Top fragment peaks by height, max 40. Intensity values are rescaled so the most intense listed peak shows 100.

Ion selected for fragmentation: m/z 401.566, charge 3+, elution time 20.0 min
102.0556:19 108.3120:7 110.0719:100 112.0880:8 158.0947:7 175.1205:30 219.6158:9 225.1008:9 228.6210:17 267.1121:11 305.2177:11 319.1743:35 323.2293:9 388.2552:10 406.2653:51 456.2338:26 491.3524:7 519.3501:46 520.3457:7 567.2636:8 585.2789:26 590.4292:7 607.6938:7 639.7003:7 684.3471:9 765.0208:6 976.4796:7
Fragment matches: {"y1": 175.1205, "y3": 319.1743, "y4": 456.2338, "y4²⁺": 228.6210, "y5": 585.2789, "y6": 684.3471, "b1": 406.2653, "b2": 519.3501, "y1-NH3": 158.0947, "y4-H2O²⁺": 219.6158, "y5-H2O": 567.2636, "a2": 491.3524, "a3": 590.4292, "internal HS": 225.1008, "internal EH": 267.1121, "E immonium": 102.0556, "H immonium": 110.0719, "R-NH3 immonium": 112.0880, "whole tag": 305.2177}
Candidate: (tmtpro)-TLVEHSGR
Assignment confidence: 0.99
Chemical formula: C45[13C]7H88N14[15N]2O16; Monoisotopic mass: 1201.6740 Da; Intensity explained: 88%; Order not shown by the fragments: S6-G7

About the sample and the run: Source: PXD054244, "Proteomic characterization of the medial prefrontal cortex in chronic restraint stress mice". Species of origin: Mus musculus. Sample details: material: medial prefrontal cortex. Digest: trypsin. The spectra were recorded on Orbitrap Fusion Lumos.